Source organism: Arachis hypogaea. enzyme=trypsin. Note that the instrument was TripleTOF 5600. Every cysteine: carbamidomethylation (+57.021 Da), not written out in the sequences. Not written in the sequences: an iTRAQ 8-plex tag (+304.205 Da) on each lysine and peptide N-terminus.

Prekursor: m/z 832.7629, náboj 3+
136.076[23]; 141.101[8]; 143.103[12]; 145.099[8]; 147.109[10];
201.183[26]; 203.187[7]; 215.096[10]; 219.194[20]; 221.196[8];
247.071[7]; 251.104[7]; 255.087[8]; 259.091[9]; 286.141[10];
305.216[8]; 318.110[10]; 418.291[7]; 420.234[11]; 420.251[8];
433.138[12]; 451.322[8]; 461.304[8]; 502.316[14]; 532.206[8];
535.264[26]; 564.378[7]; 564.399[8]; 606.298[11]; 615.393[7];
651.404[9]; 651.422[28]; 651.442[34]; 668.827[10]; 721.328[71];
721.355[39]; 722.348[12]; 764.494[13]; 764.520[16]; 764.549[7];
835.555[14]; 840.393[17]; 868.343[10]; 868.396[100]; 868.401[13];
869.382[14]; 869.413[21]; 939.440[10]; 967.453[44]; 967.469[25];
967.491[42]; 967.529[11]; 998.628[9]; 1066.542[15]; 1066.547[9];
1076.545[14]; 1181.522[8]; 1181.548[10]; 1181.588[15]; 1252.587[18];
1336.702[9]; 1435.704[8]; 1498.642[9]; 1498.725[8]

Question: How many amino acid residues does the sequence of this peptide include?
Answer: 17 amino acid residues.

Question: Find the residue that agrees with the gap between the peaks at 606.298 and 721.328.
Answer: Gap of 115.030 observed, consistent with residue mass 115.027 for aspartate (D).

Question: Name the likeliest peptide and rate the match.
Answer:
#1 DDADFVVDAMDYAISKL: 99%

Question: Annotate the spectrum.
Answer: 136.076 Y immonium; 318.110 DAM internal; 420.234 b1; 433.138 DAMD internal; 535.264 b2; 564.399 y2; 606.298 b3; 651.442 y3; 721.328 b4; 764.520 y4; 835.555 y5; 868.401 b5; 967.469 b6; 998.628 y6; 1066.542 b7; 1181.548 b8; 1252.587 b9; 1498.642 b11

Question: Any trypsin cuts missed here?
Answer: Cleavage did not occur after K16; the total is 1.

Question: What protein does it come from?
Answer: alanine--glyoxylate transaminase (Ahy_B03g063470, A0A444ZX92), residues 462 to 478.